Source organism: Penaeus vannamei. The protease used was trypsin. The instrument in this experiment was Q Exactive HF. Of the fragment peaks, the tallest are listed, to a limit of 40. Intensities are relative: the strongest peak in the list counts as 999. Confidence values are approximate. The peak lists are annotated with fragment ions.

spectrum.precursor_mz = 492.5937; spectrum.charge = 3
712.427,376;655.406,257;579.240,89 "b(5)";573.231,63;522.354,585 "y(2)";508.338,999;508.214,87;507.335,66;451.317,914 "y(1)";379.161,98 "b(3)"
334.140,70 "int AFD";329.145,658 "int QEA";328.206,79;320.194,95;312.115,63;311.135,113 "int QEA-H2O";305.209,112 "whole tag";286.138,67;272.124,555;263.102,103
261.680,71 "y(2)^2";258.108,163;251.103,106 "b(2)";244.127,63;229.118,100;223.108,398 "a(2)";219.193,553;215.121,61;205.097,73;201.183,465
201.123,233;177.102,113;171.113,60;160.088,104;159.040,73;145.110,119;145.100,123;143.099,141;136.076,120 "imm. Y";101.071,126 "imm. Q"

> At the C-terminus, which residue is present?
Lysine (K).

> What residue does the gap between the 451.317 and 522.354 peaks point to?
Taking the difference yields 71.037, in agreement with alanine (A), residue mass 71.037.

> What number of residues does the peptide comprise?
10 amino acid residues.

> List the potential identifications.
SYQEAFDIAK(itraq8) 0.99

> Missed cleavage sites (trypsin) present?
None present.

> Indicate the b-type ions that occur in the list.
b2, b3 and b5.